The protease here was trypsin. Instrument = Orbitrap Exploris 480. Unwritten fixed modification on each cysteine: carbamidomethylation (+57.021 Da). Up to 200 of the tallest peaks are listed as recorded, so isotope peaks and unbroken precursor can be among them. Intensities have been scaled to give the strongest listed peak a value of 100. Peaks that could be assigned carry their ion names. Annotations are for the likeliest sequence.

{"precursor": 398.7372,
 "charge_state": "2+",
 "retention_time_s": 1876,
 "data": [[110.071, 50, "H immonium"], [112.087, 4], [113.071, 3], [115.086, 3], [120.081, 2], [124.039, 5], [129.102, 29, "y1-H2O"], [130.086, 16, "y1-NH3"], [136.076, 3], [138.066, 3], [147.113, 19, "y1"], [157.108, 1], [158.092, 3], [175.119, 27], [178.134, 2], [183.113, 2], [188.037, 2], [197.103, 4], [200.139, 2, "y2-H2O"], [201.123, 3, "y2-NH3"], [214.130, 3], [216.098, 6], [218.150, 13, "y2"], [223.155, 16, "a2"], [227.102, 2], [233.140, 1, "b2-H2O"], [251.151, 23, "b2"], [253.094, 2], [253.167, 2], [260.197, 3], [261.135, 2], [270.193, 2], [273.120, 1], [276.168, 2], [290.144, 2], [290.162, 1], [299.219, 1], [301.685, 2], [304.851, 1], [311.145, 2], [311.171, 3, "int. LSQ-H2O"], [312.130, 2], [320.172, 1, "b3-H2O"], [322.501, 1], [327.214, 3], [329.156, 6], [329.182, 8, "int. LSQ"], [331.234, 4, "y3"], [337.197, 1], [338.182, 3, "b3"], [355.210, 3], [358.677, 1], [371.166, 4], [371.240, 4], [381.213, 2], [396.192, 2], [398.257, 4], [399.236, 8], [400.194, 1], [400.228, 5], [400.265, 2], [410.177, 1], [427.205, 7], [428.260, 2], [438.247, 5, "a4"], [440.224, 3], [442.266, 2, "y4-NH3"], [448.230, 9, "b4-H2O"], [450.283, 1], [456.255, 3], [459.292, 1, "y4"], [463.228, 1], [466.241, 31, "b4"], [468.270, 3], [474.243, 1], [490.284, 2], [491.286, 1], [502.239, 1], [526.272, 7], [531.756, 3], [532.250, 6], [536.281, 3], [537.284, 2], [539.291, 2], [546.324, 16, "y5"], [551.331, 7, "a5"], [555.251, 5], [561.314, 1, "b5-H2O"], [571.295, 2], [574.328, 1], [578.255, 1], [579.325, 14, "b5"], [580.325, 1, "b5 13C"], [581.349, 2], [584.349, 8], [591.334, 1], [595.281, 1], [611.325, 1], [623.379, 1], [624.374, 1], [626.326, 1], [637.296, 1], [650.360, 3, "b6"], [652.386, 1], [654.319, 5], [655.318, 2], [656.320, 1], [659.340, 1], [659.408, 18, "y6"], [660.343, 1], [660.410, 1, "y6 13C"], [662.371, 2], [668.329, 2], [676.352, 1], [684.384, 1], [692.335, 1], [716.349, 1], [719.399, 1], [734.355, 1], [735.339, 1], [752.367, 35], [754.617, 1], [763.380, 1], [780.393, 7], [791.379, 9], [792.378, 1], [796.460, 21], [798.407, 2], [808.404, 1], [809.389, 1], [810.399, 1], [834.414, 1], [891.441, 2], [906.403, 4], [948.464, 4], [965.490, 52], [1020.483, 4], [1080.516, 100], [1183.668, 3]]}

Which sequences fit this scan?
HLSQIAK [confident, 99%]

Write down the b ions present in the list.
b2, b3, b4, b5 and b6.

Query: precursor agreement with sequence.
Referenced to the computed m/z of 398.7374, the error is -0.6 ppm.

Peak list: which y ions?
y1, y2, y3, y4, y5 and y6.

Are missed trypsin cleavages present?
No site was missed.